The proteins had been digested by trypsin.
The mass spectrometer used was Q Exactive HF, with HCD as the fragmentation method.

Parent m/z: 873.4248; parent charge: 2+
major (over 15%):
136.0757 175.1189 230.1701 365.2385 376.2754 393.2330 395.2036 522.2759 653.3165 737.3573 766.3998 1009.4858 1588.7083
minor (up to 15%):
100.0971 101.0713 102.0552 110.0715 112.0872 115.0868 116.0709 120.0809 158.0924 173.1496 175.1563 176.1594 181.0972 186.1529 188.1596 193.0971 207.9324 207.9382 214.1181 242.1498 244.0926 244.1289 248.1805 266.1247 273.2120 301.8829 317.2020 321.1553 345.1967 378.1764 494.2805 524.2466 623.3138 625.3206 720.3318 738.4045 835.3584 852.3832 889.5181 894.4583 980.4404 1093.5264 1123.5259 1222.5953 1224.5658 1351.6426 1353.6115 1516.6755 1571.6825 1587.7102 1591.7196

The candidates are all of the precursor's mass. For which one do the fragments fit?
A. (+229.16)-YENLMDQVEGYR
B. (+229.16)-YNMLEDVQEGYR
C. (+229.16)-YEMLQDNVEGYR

Result: C, (+229.16)-YEMLQDNVEGYR. Counting the matched b and y ions gives 11 for A, 7 for B and 19 for C.

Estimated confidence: very strong, 99%
Labelled peaks: 101.0713 = Imm-Q, 102.0552 = Imm-E, 112.0872 = Imm-R-NH3, 136.0757 = Imm-Y, 158.0924 = y1-NH3, 175.1189 = y1, 214.1181 = int NV, 230.1701 = intact tag, 242.1498 = int LQ, 244.0926 = int QD, 321.1553 = y2-NH3, 365.2385 = a1, 378.1764 = y3-NH3, 393.2330 = b1, 395.2036 = y3, 494.2805 = a2, 522.2759 = b2, 524.2466 = y4, 623.3138 = y5, 625.3206 = a3, 653.3165 = b3, 720.3318 = y6-NH3, 737.3573 = y6, 738.4045 = a4, 766.3998 = b4, 835.3584 = y7-NH3, 852.3832 = y7, 894.4583 = b5, 980.4404 = y8, 1009.4858 = b6, 1093.5264 = y9, 1123.5259 = b7, 1222.5953 = b8, 1224.5658 = y10, 1351.6426 = b9, 1353.6115 = y11